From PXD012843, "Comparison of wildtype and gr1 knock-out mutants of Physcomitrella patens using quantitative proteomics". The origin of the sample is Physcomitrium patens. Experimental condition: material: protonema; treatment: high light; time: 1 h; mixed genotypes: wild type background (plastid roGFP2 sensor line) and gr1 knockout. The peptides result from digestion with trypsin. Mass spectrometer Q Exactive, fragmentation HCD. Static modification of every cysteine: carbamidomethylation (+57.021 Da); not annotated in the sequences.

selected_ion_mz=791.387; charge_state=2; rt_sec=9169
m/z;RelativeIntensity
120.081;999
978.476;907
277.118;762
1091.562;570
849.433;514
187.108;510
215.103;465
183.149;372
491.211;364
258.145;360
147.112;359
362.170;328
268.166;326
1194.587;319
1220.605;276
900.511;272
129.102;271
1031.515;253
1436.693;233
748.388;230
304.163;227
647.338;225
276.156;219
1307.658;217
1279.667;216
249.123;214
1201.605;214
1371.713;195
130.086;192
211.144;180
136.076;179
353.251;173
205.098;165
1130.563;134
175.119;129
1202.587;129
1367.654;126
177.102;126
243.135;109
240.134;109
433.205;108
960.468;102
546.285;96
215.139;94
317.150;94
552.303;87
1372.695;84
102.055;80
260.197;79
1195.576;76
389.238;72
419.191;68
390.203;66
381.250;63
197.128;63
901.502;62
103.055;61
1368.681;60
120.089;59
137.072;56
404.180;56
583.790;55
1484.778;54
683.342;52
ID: DVFEIETTTLEER
Chance of being right: 99%
Other possibilities: none found
Modifications: none; Chemical formula: C68H108N16O27; Monoisotopic mass: 1580.7570 Da; Matched intensity: 54%; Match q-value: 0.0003
Ions assigned:
- 102.055: imm(E)
- 120.081: imm(F)
- 175.119: y1
- 187.108: a2
- 197.128: int. TL-H2O
- 215.103: b2
- 215.139: int. TL
- 243.135: int. EI
- 249.123: int. FE-CO
- 277.118: int. FE
- 304.163: y2
- 362.170: b3
- 390.203: int. FEI
- 433.205: y3
- 491.211: b4
- 546.285: y4
- 647.338: y5
- 748.388: y6
- 849.433: y7
- 960.468: y8-H2O
- 978.476: y8
- 1091.562: y9
- 1202.587: y10-H2O
- 1220.605: y10